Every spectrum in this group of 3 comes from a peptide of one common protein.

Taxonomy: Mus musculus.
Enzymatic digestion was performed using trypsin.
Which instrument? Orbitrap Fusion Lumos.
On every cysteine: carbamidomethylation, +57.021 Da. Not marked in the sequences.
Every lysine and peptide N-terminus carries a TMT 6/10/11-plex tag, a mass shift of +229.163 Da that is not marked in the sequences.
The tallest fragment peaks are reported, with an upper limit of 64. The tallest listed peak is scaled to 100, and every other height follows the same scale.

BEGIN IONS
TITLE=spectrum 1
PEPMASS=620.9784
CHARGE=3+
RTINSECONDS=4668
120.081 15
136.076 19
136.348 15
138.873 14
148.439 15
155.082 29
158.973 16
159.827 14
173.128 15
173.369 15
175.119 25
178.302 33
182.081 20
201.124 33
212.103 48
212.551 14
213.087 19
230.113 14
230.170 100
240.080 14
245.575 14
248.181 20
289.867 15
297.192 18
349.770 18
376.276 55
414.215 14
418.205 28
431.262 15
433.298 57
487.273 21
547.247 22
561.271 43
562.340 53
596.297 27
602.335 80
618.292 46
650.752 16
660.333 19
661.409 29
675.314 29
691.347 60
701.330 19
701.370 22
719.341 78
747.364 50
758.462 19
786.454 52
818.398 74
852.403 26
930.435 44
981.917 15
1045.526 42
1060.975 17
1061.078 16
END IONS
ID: ESDGTPGGLASLENER
Confidence in the match: almost certain, 99%
Other candidates: none
Ions assigned:
y1	175.119
y3	418.205
y4	547.247
y5	660.333
y6	747.364
y7	818.398
y10	1045.526
b3	561.271
b4	618.292
b5	719.341
b8	930.435
b5-H2O	701.330
a5	691.347
internal-PGG	212.103
intact tag	230.170

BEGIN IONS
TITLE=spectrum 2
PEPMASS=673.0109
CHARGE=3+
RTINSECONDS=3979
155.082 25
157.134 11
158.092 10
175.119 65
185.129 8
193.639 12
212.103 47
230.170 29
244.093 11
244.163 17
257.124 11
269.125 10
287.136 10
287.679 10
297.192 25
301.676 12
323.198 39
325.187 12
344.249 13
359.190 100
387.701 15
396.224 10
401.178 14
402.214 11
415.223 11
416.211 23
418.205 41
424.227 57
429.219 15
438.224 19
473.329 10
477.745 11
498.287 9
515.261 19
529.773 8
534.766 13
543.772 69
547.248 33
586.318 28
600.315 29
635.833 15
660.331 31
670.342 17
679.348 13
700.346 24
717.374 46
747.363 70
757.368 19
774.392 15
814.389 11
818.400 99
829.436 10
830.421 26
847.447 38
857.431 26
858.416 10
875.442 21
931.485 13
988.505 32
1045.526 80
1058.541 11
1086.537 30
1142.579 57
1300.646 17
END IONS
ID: RESDGTPGGLASLENER
Confidence in the match: almost certain, 99%
Other candidates: none
Ions assigned:
y1	175.119
y3	418.205
y4	547.248
y5	660.331
y6	747.363
y7	818.400
y8	931.485
y9	988.505
y10	1045.526
y11	1142.579
y13	1300.646
b1²⁺	193.639
b3²⁺	301.676
b4	717.374
b4²⁺	359.190
b5	774.392
b5²⁺	387.701
b6	875.442
b6²⁺	438.224
b8²⁺	515.261
b9	1086.537
b9²⁺	543.772
b10²⁺	600.315
b11²⁺	635.833
b12²⁺	679.348
b15²⁺	857.431
y1-NH3	158.092
y2-NH3	287.136
y3-NH3	401.178
b2-NH3	498.287
b4-NH3	700.346
b5-NH3	757.368
b6-NH3	858.416
b6-H2O²⁺	429.219
b7-H2O²⁺	477.745
b9-H2O²⁺	534.766
b12-H2O²⁺	670.342
a6	847.447
a9	1058.541
internal-PG	155.082
internal-LA-CO	157.134
internal-LA	185.129
internal-PGG	212.103
internal-EN	244.093
internal-PGGL	325.187
internal-PGGLA	396.224
intact tag	230.170

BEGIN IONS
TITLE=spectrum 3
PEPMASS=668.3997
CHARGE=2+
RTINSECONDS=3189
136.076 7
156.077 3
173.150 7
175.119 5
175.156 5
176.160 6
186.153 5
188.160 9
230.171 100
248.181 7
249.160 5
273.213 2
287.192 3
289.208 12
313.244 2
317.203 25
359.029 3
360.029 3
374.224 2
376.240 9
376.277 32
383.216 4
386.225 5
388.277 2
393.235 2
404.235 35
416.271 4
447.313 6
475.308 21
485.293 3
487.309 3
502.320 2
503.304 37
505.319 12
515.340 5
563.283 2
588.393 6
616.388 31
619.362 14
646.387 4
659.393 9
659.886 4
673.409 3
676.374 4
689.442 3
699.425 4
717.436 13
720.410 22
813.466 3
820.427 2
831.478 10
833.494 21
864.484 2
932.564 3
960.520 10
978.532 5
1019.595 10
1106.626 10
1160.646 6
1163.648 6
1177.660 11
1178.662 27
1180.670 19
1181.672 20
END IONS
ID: SSVLTNEK
Confidence in the match: almost certain, 99%
Other candidates: none
Ions assigned:
y1	376.277
y2	505.319
y3	619.362
y4	720.410
y5	833.494
y6	932.564
y7	1019.595
b1	317.203
b2	404.235
b3	503.304
b4	616.388
b5	717.436
b6	831.478
b7	960.520
y2-H2O	487.309
b2-H2O	386.225
b3-H2O	485.293
b5-H2O	699.425
b6-H2O	813.466
a1	289.208
a2	376.240
a3	475.308
a4	588.393
a5	689.442
precursor-H2O²⁺	659.393
precursor-NH3²⁺	659.886
intact tag	230.171

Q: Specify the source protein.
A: Sorbin and SH3 domain-containing protein 1 (Sorbs1, Q62417).

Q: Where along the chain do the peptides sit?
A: SSVLTNEK (332-339), RESDGTPGGLASLENER (430-446), ESDGTPGGLASLENER (431-446).

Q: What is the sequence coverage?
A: 25 of 1290 amino acid residues (2%).